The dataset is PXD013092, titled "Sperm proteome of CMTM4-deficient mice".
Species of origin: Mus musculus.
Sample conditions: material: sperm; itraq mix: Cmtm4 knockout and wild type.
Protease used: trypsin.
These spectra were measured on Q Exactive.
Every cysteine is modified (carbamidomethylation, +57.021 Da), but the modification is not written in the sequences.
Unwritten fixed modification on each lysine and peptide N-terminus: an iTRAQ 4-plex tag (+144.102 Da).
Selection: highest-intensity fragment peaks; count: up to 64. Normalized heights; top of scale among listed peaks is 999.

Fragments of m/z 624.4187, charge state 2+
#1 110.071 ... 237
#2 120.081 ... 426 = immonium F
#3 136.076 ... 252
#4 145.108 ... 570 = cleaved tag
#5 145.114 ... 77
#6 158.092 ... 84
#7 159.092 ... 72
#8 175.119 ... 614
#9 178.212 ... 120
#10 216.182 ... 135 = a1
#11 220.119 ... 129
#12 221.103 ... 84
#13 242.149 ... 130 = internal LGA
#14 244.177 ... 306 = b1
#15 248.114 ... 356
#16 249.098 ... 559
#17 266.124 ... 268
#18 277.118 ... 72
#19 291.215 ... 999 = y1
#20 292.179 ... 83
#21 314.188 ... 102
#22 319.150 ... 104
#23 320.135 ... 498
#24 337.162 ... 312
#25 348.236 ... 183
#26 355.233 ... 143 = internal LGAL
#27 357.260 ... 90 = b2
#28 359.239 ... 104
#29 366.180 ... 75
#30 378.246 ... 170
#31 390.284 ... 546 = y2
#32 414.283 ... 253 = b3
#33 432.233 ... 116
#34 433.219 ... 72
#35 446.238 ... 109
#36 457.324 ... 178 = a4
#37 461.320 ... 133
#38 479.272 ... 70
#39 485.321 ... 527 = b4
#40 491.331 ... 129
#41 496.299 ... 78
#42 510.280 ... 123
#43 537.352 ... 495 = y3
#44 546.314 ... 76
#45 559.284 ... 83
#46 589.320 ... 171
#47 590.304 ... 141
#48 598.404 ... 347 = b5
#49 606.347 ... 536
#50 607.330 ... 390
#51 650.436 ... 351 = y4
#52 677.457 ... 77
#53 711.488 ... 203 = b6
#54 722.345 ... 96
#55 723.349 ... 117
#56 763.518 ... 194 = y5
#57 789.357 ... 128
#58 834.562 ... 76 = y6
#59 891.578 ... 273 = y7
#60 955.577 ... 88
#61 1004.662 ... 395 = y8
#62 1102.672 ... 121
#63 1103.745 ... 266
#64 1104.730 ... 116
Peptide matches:
1) VLGALLFVK (confidence 99%)
Precursor mass error: -2.3 ppm | Bonds covered: 8 of 8 | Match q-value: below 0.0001 | Protein match: Trafficking protein particle complex subunit 5 (Trappc5, Q9CQA1) | Protein positions: 82-90 | Taxon: Mus musculus | Order not shown by the fragments: none